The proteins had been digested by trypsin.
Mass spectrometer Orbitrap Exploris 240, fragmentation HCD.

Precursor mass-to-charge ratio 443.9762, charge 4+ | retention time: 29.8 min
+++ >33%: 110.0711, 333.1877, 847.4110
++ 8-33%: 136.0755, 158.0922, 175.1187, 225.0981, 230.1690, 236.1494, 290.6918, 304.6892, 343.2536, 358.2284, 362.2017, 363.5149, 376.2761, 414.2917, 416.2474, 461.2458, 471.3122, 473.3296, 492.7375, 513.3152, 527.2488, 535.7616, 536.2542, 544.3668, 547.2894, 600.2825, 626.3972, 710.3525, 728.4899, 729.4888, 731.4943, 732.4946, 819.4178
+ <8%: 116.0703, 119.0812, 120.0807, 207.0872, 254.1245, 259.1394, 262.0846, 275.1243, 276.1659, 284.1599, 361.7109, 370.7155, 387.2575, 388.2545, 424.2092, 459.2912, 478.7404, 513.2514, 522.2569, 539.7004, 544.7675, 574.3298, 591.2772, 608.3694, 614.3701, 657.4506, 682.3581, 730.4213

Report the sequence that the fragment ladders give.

The precursor sits at m/z 443.9762 with charge 4+, so the neutral mass is 1771.876 Da.

We read the y series from the C-terminus, starting from water plus a proton (19.018):
y1 175.1187: +156.1009 = R
y2 276.1659: +101.0472 = T
y3 333.1877: +57.0218 = G
y4 461.2458: +128.0581 = Q
y5 574.3298: +113.0840 = L/I
What remains between the final y ion and the whole peptide (MH+)? 1198.55 = an unassigned stretch

Take a proton (1.007) as the start and read the b series from the N-terminus:
b1 416.2474: +415.2401 = W with the terminal +229.16
b2 547.2894: +131.0420 = M
b3 710.3525: +163.0631 = Y
b4 847.4110: +137.0585 = H

b 847.4110 plus y 574.3298 differs from the neutral mass plus two protons by 352.15 = an unassigned stretch

Reading, N- to C-terminus: [TMT6plex]-WMYH[352.15 Da]LQGTR (unresolved stretches are given as masses). Read L as L or I.

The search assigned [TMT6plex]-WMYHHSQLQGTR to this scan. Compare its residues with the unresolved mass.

- HSQ: calculated 352.150, observed 352.15
Calculated mass 1771.878 Da; observed 1771.876 Da.

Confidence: high
Fragment annotation: imm H = 110.0711 | imm Y = 136.0755 | y1-NH3 = 158.0922 | y1 = 175.1187 | internal-HS-H2O = 207.0872 | internal-HS = 225.0981 | tag ion = 230.1690 | y2-NH3 = 259.1394 | internal-HH = 275.1243 | y2 = 276.1659 | y3 = 333.1877 | a1 = 388.2545 | b1 = 416.2474 | b4(2+) = 424.2092 | y4 = 461.2458 | b5(2+) = 492.7375 | b6-H2O(2+) = 527.2488 | b6(2+) = 536.2542 | b2 = 547.2894 | y5 = 574.3298 | b7-H2O(2+) = 591.2772 | b7(2+) = 600.2825 | a3 = 682.3581 | b3 = 710.3525 | a4 = 819.4178 | b4 = 847.4110